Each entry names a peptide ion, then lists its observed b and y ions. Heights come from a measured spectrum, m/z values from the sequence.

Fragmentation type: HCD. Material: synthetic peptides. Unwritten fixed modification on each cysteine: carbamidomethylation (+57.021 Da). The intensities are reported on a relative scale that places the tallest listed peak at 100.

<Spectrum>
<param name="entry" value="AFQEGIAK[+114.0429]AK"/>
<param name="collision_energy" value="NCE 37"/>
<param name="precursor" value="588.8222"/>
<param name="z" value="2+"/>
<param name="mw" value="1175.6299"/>
<MZ>147.113 218.150 219.113 347.171 460.288 476.214 531.325 533.235 644.409 701.430 830.473 958.532</MZ>
<rel>10 23 32 15 60 4 100 3 20 86 65 11</rel>
<label>"y1" "y2" "b2" "b3" "y3" "b4" "y4" "b5" "y5" "y6" "y7" "y8"</label>
</Spectrum>

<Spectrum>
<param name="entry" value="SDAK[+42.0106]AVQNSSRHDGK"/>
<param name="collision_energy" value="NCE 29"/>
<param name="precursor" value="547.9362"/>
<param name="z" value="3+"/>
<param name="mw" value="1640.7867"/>
<MZ>203.066 204.134 274.103 319.161 393.696 444.209 450.718 456.220 514.747 515.246 564.281 599.800 684.853 699.353 719.837 720.371 777.885 786.385 900.428 1028.487</MZ>
<rel>20 10 5 3 2 8 4 2 12 8 27 100 40 1 3 44 6 2 4 3</rel>
<label>"b2" "y2" "b3" "y3" "y7++" "b4" "y8++" "y4" "y9++" "b5" "y10++" "y11++" "y12++" "y6" "b13++" "y13++" "y14++" "y7" "y8" "y9"</label>
</Spectrum>

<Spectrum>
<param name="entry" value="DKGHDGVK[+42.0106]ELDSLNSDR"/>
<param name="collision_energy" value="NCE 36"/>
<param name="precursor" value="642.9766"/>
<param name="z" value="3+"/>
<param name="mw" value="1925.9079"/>
<MZ>175.119 290.146 377.178 438.210 440.220 491.221 504.741 553.237 604.305 610.258 618.796 691.337 709.326 806.364 879.432 919.448 1008.474 1048.491 1218.596</MZ>
<rel>39 3 10 13 23 52 20 13 28 7 5 82 30 100 15 46 24 32 5</rel>
<label>"y1" "y2" "y3" "b4" "b8++" "y4" "b9++" "b5" "y5" "b6" "b11++" "y6" "b7" "y7" "b8" "y8" "b9" "y9" "y10"</label>
</Spectrum>

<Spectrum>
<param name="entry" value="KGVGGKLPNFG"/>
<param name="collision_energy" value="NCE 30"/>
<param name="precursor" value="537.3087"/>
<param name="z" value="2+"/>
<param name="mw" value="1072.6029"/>
<MZ>186.124 223.108 285.192 337.151 342.214 369.237 399.235 426.259 434.203 499.793 527.330 547.287 640.414 732.404 737.467 789.425 851.510 888.494 945.515</MZ>
<rel>25 46 31 9 16 8 15 54 100 97 20 23 66 14 11 60 30 28 93</rel>
<label>"b2" "y2" "b3" "y3" "b4" "b8++" "b5" "b9++" "y4" "b10++" "b6" "y5" "b7" "y7" "b8" "y8" "b9" "y9" "y10"</label>
</Spectrum>

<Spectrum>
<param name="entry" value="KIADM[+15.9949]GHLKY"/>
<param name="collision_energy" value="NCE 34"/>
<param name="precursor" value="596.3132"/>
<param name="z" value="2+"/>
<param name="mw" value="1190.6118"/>
<MZ>182.081 242.186 310.176 313.223 385.187 423.260 428.250 441.729 505.776 560.319 617.341 632.307 764.376 769.366 879.403 882.450 950.440 1063.524</MZ>
<rel>24 52 100 10 38 14 24 10 38 10 10 5 24 67 14 43 71 24</rel>
<label>"y1" "b2" "y2" "b3" "b7++" "y3" "b4" "b8++" "b9++" "y4" "y5" "b6" "y6" "b7" "y7" "b8" "y8" "y9"</label>
</Spectrum>

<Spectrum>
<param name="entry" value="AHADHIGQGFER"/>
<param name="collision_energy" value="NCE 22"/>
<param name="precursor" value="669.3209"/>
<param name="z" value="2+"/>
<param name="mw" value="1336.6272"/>
<MZ>175.119 209.103 280.140 395.167 508.251 532.226 565.273 633.802 645.310 693.331 702.332 806.416 830.390 943.474 1058.501 1129.538</MZ>
<rel>59 100 53 58 30 29 66 61 70 92 14 34 22 61 31 99</rel>
<label>"y1" "b2" "b3" "b4" "y4" "b5" "y10++" "y11++" "b6" "y6" "b7" "y7" "b8" "y8" "y9" "y10"</label>
</Spectrum>

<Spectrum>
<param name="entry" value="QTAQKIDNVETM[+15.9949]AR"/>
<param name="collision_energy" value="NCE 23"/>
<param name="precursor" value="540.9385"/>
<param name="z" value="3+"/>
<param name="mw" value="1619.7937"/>
<MZ>175.119 230.114 246.156 247.623 301.151 312.145 361.679 393.191 494.239 499.767 532.756 596.803 623.282 660.832 696.351 722.350 746.875 836.393</MZ>
<rel>4 8 4 4 8 4 8 8 58 4 4 17 100 8 46 8 12 8</rel>
<label>"y1" "b2" "y2" "y4++" "b3" "y5++" "y6++" "y3" "y4" "b9++" "y9++" "y10++" "y5" "y11++" "y12++" "y6" "y13++" "y7"</label>
</Spectrum>